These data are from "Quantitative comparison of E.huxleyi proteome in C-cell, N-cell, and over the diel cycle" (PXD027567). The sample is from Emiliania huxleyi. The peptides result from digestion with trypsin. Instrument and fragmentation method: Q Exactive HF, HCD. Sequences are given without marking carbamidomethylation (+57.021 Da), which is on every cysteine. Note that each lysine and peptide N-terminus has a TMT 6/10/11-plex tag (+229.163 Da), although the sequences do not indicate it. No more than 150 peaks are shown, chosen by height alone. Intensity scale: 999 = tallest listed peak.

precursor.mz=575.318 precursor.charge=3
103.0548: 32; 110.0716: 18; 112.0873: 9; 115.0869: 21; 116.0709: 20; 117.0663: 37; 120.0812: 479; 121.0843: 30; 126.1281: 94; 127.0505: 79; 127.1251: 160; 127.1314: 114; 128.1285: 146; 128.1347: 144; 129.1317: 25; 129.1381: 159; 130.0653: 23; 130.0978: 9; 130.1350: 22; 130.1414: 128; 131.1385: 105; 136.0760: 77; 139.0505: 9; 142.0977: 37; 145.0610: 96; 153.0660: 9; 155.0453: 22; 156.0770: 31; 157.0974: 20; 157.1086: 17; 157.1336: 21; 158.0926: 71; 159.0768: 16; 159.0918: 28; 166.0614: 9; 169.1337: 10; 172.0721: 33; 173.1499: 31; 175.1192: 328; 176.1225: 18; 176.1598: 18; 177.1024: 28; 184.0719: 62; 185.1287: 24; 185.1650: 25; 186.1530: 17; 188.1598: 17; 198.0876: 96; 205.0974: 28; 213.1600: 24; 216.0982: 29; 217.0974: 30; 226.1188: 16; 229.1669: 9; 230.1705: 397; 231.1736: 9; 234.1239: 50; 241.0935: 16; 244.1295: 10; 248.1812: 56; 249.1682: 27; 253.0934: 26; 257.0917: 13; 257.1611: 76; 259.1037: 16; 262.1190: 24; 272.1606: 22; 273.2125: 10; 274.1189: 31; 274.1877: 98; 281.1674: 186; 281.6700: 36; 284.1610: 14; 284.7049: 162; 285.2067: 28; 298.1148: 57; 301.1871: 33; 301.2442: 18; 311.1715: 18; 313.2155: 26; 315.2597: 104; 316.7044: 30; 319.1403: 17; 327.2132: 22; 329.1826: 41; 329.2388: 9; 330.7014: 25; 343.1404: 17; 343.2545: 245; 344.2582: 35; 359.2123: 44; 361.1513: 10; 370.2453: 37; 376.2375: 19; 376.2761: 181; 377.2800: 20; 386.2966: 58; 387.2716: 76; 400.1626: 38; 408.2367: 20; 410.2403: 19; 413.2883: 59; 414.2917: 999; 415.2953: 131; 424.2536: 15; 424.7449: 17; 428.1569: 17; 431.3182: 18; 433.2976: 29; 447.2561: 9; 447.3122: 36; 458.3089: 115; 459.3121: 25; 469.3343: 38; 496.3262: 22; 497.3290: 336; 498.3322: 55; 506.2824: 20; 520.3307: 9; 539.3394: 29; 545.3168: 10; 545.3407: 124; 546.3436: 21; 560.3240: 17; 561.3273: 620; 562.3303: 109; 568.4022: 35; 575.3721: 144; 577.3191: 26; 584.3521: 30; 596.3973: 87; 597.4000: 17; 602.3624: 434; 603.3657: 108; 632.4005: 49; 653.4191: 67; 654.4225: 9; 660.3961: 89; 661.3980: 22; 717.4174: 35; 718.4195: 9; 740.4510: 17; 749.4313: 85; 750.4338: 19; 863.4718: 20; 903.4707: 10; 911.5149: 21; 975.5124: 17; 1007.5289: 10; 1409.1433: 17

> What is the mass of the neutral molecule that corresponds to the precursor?
1722.932 Da, found by subtracting 1.00728 from the m/z and multiplying the difference by 3.

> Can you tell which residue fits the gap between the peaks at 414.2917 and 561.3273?
The gap comes to 147.0356. The residue that fits is methionine (M) with oxidation, residue mass 147.0354.

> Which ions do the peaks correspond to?
112.09 immonium R-NH3, 117.07 int(GS-CO), 120.08 immonium F, 121.08 immonium F iso1, 126.13 tag reporter, 127.05 int(GS-H2O), 127.13 tag reporter, 127.13 tag reporter, 128.13 tag reporter, 128.13 tag reporter, 129.13 tag reporter, 129.14 tag reporter, 130.14 tag reporter, 130.14 tag reporter, 131.14 tag reporter, 145.06 int(GS), 157.10 int(VG), 157.11 y_1-H2O, 157.13 int(AL-CO), 158.09 y_1-NH3, 159.08 int(SA), 172.07 int(GN), 175.12 y_1, 176.12 y_1 iso1, 177.10 int(FG-CO), 185.13 int(AL), 185.17 int(LV-CO), 198.09 int(GSA-H2O), 205.10 int(FG), 213.16 int(LV), 216.10 int(GSA), 226.12 int(VGS-H2O), 230.17 intact tag, 231.17 intact tag iso1, 234.12 int(NF-CO), 241.09 int(SGN-H2O), 244.13 int(VGS), 257.16 y_2-NH3, 259.10 int(SGN), 262.12 int(NF), 272.16 int(SAL), 274.19 y_2, 315.26 a_1, 319.14 int(GNF), 329.18 int(GSAL), 343.25 b_1, 344.26 b_1 iso1, 370.25 y_3-NH3, 386.30 a_2, 387.27 y_3, 414.29 b_2, 415.30 b_2 iso1, 458.31 y_4, 459.31 y_4 iso1, 497.33 b_3-CH4SO, 498.33 b_3-CH4SO iso1, 545.34 y_5, 546.34 y_5 iso1, 561.33 b_3, 562.33 b_3 iso1, 584.35 y_6-H2O, 596.40 b_4-CH4SO, 597.40 b_4-CH4SO iso1, 602.36 y_6, 603.37 y_6 iso1, 632.40 a_4, 653.42 b_5-CH4SO, 654.42 b_5-CH4SO iso1, 660.40 b_4, 661.40 b_4 iso1, 717.42 b_5, 718.42 b_5 iso1, 740.45 b_6-CH4SO, 749.43 y_7, 750.43 y_7 iso1, 863.47 y_8, 903.47 y_9-NH3, 911.51 b_8-CH4SO, 975.51 b_8, 1007.53 y_10

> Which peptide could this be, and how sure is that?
{"LAM(+15.99)VGSGNFGSALVR": "99%"}

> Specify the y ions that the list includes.
y1, y2, y3, y4, y5, y6, y7, y8 and y10.

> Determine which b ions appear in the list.
b1, b2, b3, b4, b5 and b8.